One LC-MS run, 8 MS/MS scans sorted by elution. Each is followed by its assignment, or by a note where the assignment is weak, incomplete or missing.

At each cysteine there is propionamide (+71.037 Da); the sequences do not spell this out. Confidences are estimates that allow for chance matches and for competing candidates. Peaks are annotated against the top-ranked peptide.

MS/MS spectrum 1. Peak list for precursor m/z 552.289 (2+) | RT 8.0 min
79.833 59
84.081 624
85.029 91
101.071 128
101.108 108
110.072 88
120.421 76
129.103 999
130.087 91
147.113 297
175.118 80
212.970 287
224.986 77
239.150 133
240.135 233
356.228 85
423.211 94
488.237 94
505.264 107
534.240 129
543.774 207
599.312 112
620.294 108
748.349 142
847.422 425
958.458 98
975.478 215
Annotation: 147.113 = y1 +K | 505.264 = y4 +QTE | 620.294 = y5 +D | 748.349 = y6 +Q | 847.422 = y7 +V | 975.478 = y8 +Q | 488.237 = y8^2+ | 356.228 = b3 +KQV | 599.312 = b5 +QD | 129.103 = y1-H2O | 130.087 = y1-NH3 | 958.458 = y8-NH3 | 239.150 = b2-H2O | 240.135 = b2-NH3 | 101.108 = a1 | 543.774 = p-NH3^2+ | 84.081 = immonium K-NH3 | 101.071 = immonium Q
Best match: KQVQDQTEK - 99%
Modifications: none
Intensity explained: 81%
Bonds covered: 6 of 8
Order not shown by the fragments: Q6-E8

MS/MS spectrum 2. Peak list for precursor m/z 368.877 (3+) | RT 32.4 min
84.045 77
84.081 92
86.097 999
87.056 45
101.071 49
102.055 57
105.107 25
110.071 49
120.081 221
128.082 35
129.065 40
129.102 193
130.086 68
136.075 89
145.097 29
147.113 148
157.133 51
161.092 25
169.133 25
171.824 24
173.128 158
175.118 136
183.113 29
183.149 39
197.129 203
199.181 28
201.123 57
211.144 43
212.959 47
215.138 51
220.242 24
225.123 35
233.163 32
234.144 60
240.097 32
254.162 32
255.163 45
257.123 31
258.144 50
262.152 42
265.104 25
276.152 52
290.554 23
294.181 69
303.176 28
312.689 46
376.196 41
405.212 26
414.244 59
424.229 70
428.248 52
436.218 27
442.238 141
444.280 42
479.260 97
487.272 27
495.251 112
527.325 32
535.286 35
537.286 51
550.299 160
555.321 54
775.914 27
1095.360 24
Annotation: 147.113 = y1 +K | 294.181 = y2 +F | 479.260 = y4 +GQ | 550.299 = y5 +A | 254.162 = b2 +RP | 442.238 = b4 +ST | 555.321 = b5 +L | 129.102 = y1-H2O | 130.086 = y1-NH3 | 405.212 = y3-NH3 | 424.229 = b4-H2O | 414.244 = a4 | 527.325 = a5 | 129.065 = int. AG | 197.129 = int. TL-H2O | 215.138 = int. TL | 257.123 = int. AGQ | 84.045 = immonium Q-NH3 | 84.081 = immonium K-NH3 | 86.097 = immonium L/I | 101.071 = immonium Q | 120.081 = immonium F
Best match: RPSTLAGQFK - 99%
Modifications: none
Intensity explained: 60%
Bonds covered: 6 of 9
Order not shown by the fragments: R1-P2, S3-T4, G7-Q8

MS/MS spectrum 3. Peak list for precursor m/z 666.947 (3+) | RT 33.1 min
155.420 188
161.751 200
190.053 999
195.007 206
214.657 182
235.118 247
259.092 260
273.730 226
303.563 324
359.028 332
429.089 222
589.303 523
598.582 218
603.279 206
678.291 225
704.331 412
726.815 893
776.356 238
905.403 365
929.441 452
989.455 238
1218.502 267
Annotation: 589.303 = y6 | 704.331 = y7 +D | 929.441 = y10 +PGA | 1218.502 = y12 +DC | 678.291 = y13^2+ +H | 726.815 = y14^2+ +P | 776.356 = y15^2+ +V | 905.403 = y17^2+ +EE | 190.053 = b1 +[Acetyl]-M[Oxidation] | 235.118 = int. PH | 259.092 = int. EE
Best match: [Acetyl]-M[Oxidation]EEVPHDCPGADSAQAGR - 90%
Modifications: acetylation on the N-terminus and oxidation on M1
Intensity explained: 66%
Bonds covered: 8 of 17
Order not shown by the fragments: D7-C8, P9-A11, S13-R18

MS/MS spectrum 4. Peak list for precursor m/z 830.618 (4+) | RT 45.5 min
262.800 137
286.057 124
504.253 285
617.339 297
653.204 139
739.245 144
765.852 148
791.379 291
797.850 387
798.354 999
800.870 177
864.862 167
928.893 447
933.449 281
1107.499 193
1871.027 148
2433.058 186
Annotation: 504.253 = y5 | 617.339 = y6 +I | 791.379 = y7 +C | 933.449 = y9 +AA | 1107.499 = y10 +C | 864.862 = b15^2+ | 928.893 = b16^2+ +Q
Best match: AAEAHVDAHYYEQNEQPTGTCAACITGGNR - 60% / other - 40%

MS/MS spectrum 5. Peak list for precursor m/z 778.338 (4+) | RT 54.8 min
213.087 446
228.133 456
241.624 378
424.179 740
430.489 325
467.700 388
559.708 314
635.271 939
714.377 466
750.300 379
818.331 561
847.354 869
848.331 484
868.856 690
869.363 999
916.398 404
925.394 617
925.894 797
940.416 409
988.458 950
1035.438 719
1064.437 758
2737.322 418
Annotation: 635.271 = y6 | 750.300 = y7 +D | 847.354 = y8 +P | 424.179 = y8^2+ | 467.700 = y9^2+ +S | 818.331 = y16^2+ | 868.856 = y17^2+ +T | 925.394 = y18^2+ +L | 1035.438 = y20^2+ +GY | 916.398 = y18-H2O^2+ | 213.087 = b2-NH3 | 869.363 = y17^2+ iso1 | 925.894 = y18^2+ iso1
Best match: QTLGPQQGCGGYLTGSDHSFASPDSDSNGR - 90%
Modifications: only the fixed ones
Intensity explained: 63%
Bonds covered: 8 of 29
Order not shown by the fragments: Q1-G10, G11-Y12, G15-A21, S25-R30

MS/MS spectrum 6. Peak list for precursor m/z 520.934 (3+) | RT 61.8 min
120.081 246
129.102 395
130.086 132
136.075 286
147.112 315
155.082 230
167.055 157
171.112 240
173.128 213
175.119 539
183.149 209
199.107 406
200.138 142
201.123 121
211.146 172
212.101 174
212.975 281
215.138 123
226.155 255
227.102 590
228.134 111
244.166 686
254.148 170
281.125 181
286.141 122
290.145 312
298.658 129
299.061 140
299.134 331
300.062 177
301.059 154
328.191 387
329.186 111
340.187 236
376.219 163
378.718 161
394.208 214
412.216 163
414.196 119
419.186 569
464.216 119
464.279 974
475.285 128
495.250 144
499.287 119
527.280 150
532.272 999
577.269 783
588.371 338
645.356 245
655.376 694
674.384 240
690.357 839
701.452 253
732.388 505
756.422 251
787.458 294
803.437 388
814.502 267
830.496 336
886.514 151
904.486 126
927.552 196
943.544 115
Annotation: 175.119 = y1 +R | 290.145 = y2 +D | 419.186 = y3 +E | 532.272 = y4 +L | 645.356 = y5 +I | 732.388 = y6 +S | 171.112 = b2 +LG | 286.141 = b3 +D | 414.196 = b5 +AG | 527.280 = b6 +I | 499.287 = a6
Best match: LGDAGISGSASILEDR - 99%
Modifications: none
Intensity explained: 21%
Bonds covered: 10 of 15
Order not shown by the fragments: L1-G2, A4-G5, S7-A10
Likely interfering peptide: LPEILVQTK (2+), giving 147.112 = y1 | 211.146 = b2 | 340.187 = b3 | 376.219 = y3 | 475.285 = y4 | 588.371 = y5 | 701.452 = y6 | 830.496 = y7 | 927.552 = y8

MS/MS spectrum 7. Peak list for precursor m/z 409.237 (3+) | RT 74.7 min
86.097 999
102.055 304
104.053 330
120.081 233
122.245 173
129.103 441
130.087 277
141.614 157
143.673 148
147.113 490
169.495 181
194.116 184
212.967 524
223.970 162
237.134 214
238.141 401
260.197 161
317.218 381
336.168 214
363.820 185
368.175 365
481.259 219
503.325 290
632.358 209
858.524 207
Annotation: 147.113 = y1 +K | 260.197 = y2 +L | 317.218 = y3 +G | 632.358 = y6 +ESV | 858.524 = y8 +LL | 368.175 = b3 +MVH | 481.259 = b4 +L | 129.103 = y1-H2O | 130.087 = y1-NH3 | 237.134 = int. VH | 86.097 = immonium L/I | 102.055 = immonium E | 104.053 = immonium M
Best match: MVHLLESVGLK - 99%
Modifications: none
Intensity explained: 62%
Bonds covered: 6 of 10
Order not shown by the fragments: M1-H3, E6-V8

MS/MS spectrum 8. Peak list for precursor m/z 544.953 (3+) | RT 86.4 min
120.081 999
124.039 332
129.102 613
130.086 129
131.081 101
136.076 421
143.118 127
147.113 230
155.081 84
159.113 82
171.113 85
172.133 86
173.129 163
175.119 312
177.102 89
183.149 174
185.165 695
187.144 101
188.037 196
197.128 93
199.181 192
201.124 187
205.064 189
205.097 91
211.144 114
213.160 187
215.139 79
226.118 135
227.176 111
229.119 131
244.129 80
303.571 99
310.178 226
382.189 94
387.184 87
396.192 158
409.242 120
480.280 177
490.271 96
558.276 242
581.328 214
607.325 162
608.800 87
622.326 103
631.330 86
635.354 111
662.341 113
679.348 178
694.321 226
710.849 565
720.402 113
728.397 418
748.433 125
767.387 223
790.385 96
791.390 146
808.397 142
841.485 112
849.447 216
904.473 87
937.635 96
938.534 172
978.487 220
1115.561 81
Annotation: 175.119 = y1 +R | 607.325 = y5 | 720.402 = y6 +I | 849.447 = y7 +E | 978.487 = y8 +E | 1115.561 = y9 +H | 558.276 = y9^2+ | 608.800 = y10^2+ +T | 710.849 = y12^2+ +GF | 767.387 = y13^2+ +L | 213.160 = b2 +VL | 185.165 = a2 | 120.081 = immonium F
Best match: VLGFTHEEITSMLR - 99%
Modifications: none
Intensity explained: 34%
Bonds covered: 9 of 13
Order not shown by the fragments: G3-F4, T10-L13
Likely interfering peptide: GM[Oxidation]VDKFPLFTAVYK (3+), giving 147.113 = y1 | 205.064 = b2 | 310.178 = y2 | 409.242 = y3 | 480.280 = y4 | 581.328 = y5 | 694.321 = b6 | 728.397 = y6 | 938.534 = y8

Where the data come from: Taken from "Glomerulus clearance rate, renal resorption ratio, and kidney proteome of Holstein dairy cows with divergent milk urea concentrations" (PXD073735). This sample is of Bos taurus origin. Sample conditions: strain: German Holstein; material: kidney cortex and medulla; medium: total mixed ration, 15% crude protein. Digest: trypsin. Mass spectrometer used: Q Exactive HF.